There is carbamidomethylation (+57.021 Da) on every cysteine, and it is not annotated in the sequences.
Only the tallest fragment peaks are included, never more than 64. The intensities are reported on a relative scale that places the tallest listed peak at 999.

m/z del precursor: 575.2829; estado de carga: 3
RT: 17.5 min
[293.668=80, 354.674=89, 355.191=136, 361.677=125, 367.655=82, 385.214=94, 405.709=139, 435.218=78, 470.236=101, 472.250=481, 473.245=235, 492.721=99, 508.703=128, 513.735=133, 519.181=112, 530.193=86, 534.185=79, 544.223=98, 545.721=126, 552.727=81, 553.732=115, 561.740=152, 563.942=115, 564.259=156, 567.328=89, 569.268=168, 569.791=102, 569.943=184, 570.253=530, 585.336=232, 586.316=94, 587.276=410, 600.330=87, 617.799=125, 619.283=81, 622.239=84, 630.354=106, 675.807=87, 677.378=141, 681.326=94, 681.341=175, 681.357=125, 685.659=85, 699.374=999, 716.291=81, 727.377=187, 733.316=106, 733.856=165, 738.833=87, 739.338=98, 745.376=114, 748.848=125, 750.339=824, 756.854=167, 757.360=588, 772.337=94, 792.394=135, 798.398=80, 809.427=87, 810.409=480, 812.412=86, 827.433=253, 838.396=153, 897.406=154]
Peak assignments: y3 +HTK at 385.214 | y4 +S at 472.250 | y5 +I at 585.336 | y6 +N at 699.374 | y7 +Q at 827.433 | y12(2+) at 733.856 | b5 at 587.276 | b6 +Y at 750.339 | b7 +F at 897.406 | b9(2+) +QN at 570.253 | y5-H2O at 567.328 | y6-H2O at 681.357 | y7-H2O at 809.427 | y7-NH3 at 810.409 | y7-NH3(2+) at 405.709 | y11-H2O(2+) at 681.326 | b5-H2O at 569.268 | b6-NH3 at 733.316 | b9-NH3(2+) at 561.740 | b10-H2O(2+) at 617.799
First choice: KESQNYFQNISHTK (0.99)
PTMs: none
Chemical formula: C75H114N22O25
Precursor error: -3.3 ppm
Share of listed intensity explained: 51%
Bonds covered: 8 of 13
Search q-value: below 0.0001

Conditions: Sample organism: Flavobacterium sp. F52. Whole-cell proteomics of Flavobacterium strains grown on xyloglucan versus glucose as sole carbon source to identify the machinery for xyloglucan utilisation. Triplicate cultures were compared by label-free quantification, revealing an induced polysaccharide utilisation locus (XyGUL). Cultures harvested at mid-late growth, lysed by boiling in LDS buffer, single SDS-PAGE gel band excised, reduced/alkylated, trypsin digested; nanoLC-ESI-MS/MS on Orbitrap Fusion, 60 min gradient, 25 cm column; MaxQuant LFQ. The sample: strain: DSM2064 (UW101); material: whole cells; medium: minimal A medium with xyloglucan. Protein digestion was performed with trypsin. Instrument: Orbitrap Fusion.